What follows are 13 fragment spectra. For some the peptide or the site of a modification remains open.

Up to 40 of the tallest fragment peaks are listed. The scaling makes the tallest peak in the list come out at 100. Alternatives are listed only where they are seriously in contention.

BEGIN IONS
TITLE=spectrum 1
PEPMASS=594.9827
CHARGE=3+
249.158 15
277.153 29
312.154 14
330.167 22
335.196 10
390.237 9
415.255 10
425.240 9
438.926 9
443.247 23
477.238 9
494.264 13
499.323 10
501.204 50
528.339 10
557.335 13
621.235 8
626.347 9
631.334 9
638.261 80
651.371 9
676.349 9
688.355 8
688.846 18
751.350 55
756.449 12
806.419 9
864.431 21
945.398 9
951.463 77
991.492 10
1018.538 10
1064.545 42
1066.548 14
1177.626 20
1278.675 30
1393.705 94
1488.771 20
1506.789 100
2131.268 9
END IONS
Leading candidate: YLLDTLLSLLHSSNGH
Match confidence: 99%
Mods: none
Monoisotopic mass: 1781.9312 Da
Share of listed intensity explained: 81%
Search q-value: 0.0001
From protein: Dual E2 ubiquitin-conjugating enzyme/E3 ubiquitin-protein ligase BIRC6 (Birc6, O88738)
Matched peaks:
| m/z | ion |
|---|---|
| 249.158 | a2 |
| 277.153 | b2 |
| 312.154 | internal LDT-H2O |
| 330.167 | internal LDT |
| 390.237 | b3 |
| 415.255 | internal TLLS |
| 443.247 | internal LLDT |
| 501.204 | y5 |
| 621.235 | y6-NH3 |
| 631.334 | y12-NH3^2+ |
| 638.261 | y6 |
| 688.355 | y13-H2O^2+ |
| 688.846 | y13-NH3^2+ |
| 751.350 | y7 |
| 864.431 | y8 |
| 951.463 | y9 |
| 1064.545 | y10 |
| 1177.626 | y11 |
| 1278.675 | y12 |
| 1393.705 | y13 |
| 1488.771 | y14-H2O |
| 1506.789 | y14 |

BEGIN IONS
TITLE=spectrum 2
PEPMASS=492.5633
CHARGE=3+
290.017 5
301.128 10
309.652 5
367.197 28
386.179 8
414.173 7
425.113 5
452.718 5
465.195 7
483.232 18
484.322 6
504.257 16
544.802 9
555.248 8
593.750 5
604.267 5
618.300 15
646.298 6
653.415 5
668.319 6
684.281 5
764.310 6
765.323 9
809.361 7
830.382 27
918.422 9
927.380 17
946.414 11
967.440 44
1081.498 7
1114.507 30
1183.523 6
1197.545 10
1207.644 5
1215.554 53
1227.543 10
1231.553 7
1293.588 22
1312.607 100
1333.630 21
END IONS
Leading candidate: YPTFHYYHYGK
Match confidence: 99%
Mods: none
Monoisotopic mass: 1474.6670 Da
Share of listed intensity explained: 65%
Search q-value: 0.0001
From protein: Protein disulfide-isomerase A5 (Pdia5, Q921X9)
Matched peaks:
| m/z | ion |
|---|---|
| 301.128 | internal HY |
| 367.197 | y3 |
| 386.179 | internal TFH |
| 483.232 | internal PTFH |
| 504.257 | y4 |
| 555.248 | b8^2+ |
| 618.300 | a5 |
| 646.298 | b5 |
| 809.361 | b6 |
| 830.382 | y6 |
| 967.440 | y7 |
| 1114.507 | y8 |
| 1197.545 | y9-H2O |
| 1215.554 | y9 |
| 1312.607 | y10 |

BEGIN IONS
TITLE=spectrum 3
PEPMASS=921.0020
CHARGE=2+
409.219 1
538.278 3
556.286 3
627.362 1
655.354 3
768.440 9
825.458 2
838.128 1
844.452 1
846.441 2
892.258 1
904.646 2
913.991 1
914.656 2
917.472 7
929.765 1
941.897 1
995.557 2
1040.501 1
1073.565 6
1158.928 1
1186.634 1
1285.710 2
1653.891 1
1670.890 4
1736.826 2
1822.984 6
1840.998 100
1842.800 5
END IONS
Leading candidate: VAHTFVIGVAQGTQVTGR
Match confidence: 90%
Mods: none
Monoisotopic mass: 1839.9955 Da
Share of listed intensity explained: 85%
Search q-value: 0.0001
From protein: Proliferation-associated protein 2G4 (Pa2g4, P50580)
Matched peaks:
| m/z | ion |
|---|---|
| 409.219 | b4 |
| 538.278 | b5-H2O |
| 556.286 | b5 |
| 627.362 | a6 |
| 655.354 | b6 |
| 768.440 | b7 |
| 825.458 | b8 |
| 846.441 | y8 |
| 917.472 | y9 |
| 995.557 | b10 |
| 1073.565 | y11 |
| 1186.634 | y12 |
| 1285.710 | y13 |
| 1653.891 | y16-NH3 |
| 1670.890 | y16 |
| 1840.998 | p |

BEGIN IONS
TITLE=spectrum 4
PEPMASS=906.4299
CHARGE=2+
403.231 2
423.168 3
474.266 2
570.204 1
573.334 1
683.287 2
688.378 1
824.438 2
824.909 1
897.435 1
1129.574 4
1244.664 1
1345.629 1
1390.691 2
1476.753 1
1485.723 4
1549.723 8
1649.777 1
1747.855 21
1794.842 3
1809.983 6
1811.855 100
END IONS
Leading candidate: YVC(+57.02)M(+15.99)ISFAHNVAAQGK
Match confidence: 99%
Mods: carbamidomethylation on C3 and oxidation on M4
Monoisotopic mass: 1810.8495 Da
Share of listed intensity explained: 78%
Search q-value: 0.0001
From protein: Rab GDP dissociation inhibitor beta (Gdi2, Q61598)
Matched peaks:
| m/z | ion |
|---|---|
| 403.231 | y4 |
| 423.168 | b3 |
| 474.266 | y5 |
| 570.204 | b4 |
| 573.334 | y6 |
| 683.287 | b5 |
| 824.438 | y8 |
| 897.435 | p-H2O^2+ |
| 1129.574 | y11 |
| 1345.629 | b12-CH4SO |
| 1485.723 | y14-CH4SO |
| 1549.723 | y14 |
| 1811.855 | p |

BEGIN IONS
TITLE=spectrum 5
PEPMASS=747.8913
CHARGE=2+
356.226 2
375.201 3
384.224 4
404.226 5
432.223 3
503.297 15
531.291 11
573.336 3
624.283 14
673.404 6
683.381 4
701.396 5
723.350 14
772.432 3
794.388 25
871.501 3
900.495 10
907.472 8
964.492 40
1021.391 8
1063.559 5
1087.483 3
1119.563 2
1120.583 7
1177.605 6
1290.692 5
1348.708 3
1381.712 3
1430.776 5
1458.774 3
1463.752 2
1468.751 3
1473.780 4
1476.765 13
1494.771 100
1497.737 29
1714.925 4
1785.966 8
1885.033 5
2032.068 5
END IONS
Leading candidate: FGLGGVGLAVIM(+15.99)GC(+57.02)K
Match confidence: 99%
Mods: oxidation on M12 and carbamidomethylation on C14
Monoisotopic mass: 1493.7734 Da
Share of listed intensity explained: 73%
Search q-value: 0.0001
From protein: Alcohol dehydrogenase class-3 (Adh5, P28474)
Matched peaks:
| m/z | ion |
|---|---|
| 375.201 | b4 |
| 404.226 | a5 |
| 432.223 | b5 |
| 503.297 | a6 |
| 531.291 | b6 |
| 624.283 | y5 |
| 673.404 | a8 |
| 683.381 | b8-H2O |
| 701.396 | b8 |
| 723.350 | y6 |
| 772.432 | b9 |
| 794.388 | y7 |
| 871.501 | b10 |
| 900.495 | y9-CH4SO |
| 907.472 | y8 |
| 964.492 | y9 |
| 1063.559 | y10 |
| 1120.583 | y11 |
| 1177.605 | y12 |
| 1290.692 | y13 |
| 1494.771 | p |

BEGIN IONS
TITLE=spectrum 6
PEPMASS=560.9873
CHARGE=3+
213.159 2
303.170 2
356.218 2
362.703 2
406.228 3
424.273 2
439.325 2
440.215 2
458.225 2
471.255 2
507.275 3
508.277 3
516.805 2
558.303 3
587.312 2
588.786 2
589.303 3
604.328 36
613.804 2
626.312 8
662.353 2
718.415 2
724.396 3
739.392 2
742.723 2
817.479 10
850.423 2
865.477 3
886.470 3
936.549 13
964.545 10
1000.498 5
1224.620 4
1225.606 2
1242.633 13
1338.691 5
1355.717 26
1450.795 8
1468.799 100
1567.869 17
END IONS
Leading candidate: LVLLELNFLPTTGTK + a sodium ion in place of a proton (+21.982 Da) (site open)
Match confidence: 90%
From protein: 26S proteasome non-ATPase regulatory subunit 8 (Psmd8, Q9CX56)
Matched peaks:
| m/z | ion |
|---|---|
| 213.159 | b2 |
| 406.228 | y4 |
| 439.325 | b4 |
| 458.225 | internal PTTGT |
| 507.275 | y5 |
| 604.328 | y6 |
| 817.479 | b7 |
| 936.549 | a8 |
| 964.545 | b8 |
| 1224.620 | y11-H2O |
| 1225.606 | y11-NH3 |
| 1242.633 | y11 |
| 1338.691 | y12-NH3 |
| 1355.717 | y12 |
| 1450.795 | y13-H2O |
| 1468.799 | y13 |
| 1567.869 | y14 |

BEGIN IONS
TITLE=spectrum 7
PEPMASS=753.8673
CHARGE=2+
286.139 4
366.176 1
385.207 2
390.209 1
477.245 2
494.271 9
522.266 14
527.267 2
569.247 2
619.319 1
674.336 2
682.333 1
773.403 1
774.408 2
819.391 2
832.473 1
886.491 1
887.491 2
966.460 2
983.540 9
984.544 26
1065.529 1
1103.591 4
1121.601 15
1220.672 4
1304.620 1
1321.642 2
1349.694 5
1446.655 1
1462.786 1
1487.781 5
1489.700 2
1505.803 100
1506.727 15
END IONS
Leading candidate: ANQQVFHISC(+57.02)FR
Match confidence: 90%
Mods: carbamidomethylation on C10
Monoisotopic mass: 1505.7198 Da
Share of listed intensity explained: 11%
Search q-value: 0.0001
From protein: LIM domain and actin-binding protein 1 (Lima1, Q9ERG0)
Matched peaks:
| m/z | ion |
|---|---|
| 569.247 | y4 |
| 682.333 | y5 |
| 819.391 | y6 |
| 966.460 | y7 |
| 1065.529 | y8 |
| 1304.620 | y10-NH3 |
| 1321.642 | y10 |
| 1506.727 | p |

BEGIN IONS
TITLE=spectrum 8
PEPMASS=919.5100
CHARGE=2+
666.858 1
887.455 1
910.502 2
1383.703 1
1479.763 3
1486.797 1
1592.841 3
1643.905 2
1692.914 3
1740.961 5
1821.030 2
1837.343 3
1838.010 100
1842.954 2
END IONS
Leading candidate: PPPTHTLPTHLSAEIVK
Match confidence: 85%
Mods: none
Monoisotopic mass: 1837.0098 Da
Share of listed intensity explained: 90%
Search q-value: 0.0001
From protein: Guanine nucleotide-binding protein-like 3-like protein (Gnl3l, Q6PGG6)
Matched peaks:
| m/z | ion |
|---|---|
| 666.858 | b13-H2O^2+ |
| 910.502 | p-H2O^2+ |
| 1479.763 | b14 |
| 1592.841 | b15 |
| 1643.905 | y15 |
| 1740.961 | y16 |
| 1838.010 | p |

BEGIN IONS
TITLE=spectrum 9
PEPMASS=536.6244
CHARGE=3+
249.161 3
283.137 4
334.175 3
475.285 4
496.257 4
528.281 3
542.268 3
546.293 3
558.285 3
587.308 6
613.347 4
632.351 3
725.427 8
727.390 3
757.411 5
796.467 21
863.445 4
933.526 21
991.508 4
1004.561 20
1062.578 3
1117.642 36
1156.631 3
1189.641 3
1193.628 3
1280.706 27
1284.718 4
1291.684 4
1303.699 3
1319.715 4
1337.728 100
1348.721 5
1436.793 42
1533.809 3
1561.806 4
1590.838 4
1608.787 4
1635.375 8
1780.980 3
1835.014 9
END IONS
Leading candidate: GNVGYLAHAIHQVTK
Match confidence: 99%
Mods: none
Monoisotopic mass: 1606.8580 Da
Share of listed intensity explained: 73%
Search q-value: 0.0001
From protein: Aspartate aminotransferase, mitochondrial (Got2, P05202)
Matched peaks:
| m/z | ion |
|---|---|
| 334.175 | internal GYL |
| 475.285 | y4 |
| 558.285 | b11-H2O^2+ |
| 725.427 | y6 |
| 796.467 | y7 |
| 933.526 | y8 |
| 1004.561 | y9 |
| 1117.642 | y10 |
| 1280.706 | y11 |
| 1319.715 | y12-H2O |
| 1337.728 | y12 |
| 1436.793 | y13 |
| 1533.809 | y14-NH3 |

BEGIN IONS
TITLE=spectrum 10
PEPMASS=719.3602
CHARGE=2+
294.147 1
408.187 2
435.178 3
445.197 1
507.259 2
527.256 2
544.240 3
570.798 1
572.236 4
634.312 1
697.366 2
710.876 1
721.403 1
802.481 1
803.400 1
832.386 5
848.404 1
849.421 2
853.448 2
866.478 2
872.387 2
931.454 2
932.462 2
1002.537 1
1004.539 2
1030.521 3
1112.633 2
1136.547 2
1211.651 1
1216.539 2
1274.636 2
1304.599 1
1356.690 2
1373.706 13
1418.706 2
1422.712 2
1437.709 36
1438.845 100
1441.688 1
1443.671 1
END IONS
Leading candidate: (-18.01)-EWHHFLVVNM(+15.99)K
Match confidence: 35%
Matched peaks:
| m/z | ion |
|---|---|
| 294.147 | y2 |
| 408.187 | y3 |
| 435.178 | b3 |
| 507.259 | y4 |
| 544.240 | a4 |
| 570.798 | y9^2+ |
| 572.236 | b4 |
| 802.481 | y7-CH4SO |
| 832.386 | b6 |
| 866.478 | y7 |
| 931.454 | b7 |
| 1030.521 | b8 |
| 1437.709 | p |

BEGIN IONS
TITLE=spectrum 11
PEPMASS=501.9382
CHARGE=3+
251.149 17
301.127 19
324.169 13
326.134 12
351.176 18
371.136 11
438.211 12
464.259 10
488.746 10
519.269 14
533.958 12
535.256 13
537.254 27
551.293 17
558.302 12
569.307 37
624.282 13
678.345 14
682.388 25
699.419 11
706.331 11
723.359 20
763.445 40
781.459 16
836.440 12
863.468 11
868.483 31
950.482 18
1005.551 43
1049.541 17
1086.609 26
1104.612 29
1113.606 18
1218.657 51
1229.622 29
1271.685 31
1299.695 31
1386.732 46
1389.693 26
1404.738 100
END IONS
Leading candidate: VWNVHSVLNVLHS
Match confidence: 99%
Mods: none
Monoisotopic mass: 1502.7994 Da
Share of listed intensity explained: 68%
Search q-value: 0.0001
From protein: Eukaryotic translation initiation factor 3 subunit L (Eif3l, Q8QZY1)
Matched peaks:
| m/z | ion |
|---|---|
| 251.149 | internal LH |
| 301.127 | internal WN |
| 324.169 | internal VHS |
| 351.176 | internal NVH |
| 438.211 | internal NVHS |
| 464.259 | internal NVLH |
| 537.254 | internal WNVH |
| 551.293 | y5-H2O |
| 569.307 | y5 |
| 682.388 | y6 |
| 706.331 | b6-NH3 |
| 723.359 | b6 |
| 763.445 | y7-H2O |
| 781.459 | y7 |
| 868.483 | y8 |
| 1005.551 | y9 |
| 1049.541 | b9 |
| 1086.609 | y10-H2O |
| 1104.612 | y10 |
| 1218.657 | y11 |
| 1386.732 | y12-H2O |
| 1404.738 | y12 |

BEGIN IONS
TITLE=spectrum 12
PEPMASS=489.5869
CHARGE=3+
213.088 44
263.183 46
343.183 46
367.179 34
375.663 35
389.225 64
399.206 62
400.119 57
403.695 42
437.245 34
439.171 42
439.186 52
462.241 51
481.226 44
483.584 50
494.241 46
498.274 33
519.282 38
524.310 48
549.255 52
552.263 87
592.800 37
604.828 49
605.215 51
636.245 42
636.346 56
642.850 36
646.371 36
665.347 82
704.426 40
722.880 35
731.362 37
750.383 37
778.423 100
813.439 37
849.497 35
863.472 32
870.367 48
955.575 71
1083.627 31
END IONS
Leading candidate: HDWLILHIPDAH
Match confidence: 40%
Matched peaks:
| m/z | ion |
|---|---|
| 439.171 | b3 |
| 439.186 | y4 |
| 483.584 | p-H2O^3+ |
| 552.263 | b4 |
| 665.347 | b5 |
| 778.423 | b6 |

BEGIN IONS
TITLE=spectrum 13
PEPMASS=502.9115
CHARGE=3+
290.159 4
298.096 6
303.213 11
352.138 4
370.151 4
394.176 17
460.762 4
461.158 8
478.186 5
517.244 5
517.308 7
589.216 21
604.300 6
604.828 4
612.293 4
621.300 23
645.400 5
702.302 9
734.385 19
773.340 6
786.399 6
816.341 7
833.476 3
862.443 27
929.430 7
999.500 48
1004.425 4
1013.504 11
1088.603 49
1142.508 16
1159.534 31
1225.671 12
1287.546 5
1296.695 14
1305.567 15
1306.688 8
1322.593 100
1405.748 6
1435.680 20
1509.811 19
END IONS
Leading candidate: ALYC(+57.02)HQLNIC(+57.02)SK
Match confidence: 99%
Mods: carbamidomethylation on C4 and carbamidomethylation on C10
Monoisotopic mass: 1505.7119 Da
Share of listed intensity explained: 61%
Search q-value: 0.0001
Matched peaks:
| m/z | ion |
|---|---|
| 298.096 | internal C(+57.02)H |
| 394.176 | y3 |
| 461.158 | internal YC(+57.02)H |
| 589.216 | internal YC(+57.02)HQ |
| 621.300 | y5 |
| 734.385 | y6 |
| 773.340 | b6 |
| 862.443 | y7 |
| 999.500 | y8 |
| 1142.508 | y9-NH3 |
| 1159.534 | y9 |
| 1305.567 | y10-NH3 |
| 1322.593 | y10 |
| 1435.680 | y11 |

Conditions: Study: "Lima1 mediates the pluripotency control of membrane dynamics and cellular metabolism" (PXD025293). The sample under study is from Mus musculus. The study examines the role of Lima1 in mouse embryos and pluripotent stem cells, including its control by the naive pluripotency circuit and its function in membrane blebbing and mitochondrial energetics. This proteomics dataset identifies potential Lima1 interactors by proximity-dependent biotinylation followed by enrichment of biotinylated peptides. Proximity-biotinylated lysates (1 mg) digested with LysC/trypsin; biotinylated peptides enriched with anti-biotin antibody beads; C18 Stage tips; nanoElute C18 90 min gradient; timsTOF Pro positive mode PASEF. Digested with trypsin. Data acquired on timsTOF Pro. Charge deconvolution was applied to those fragments whose charge was readable.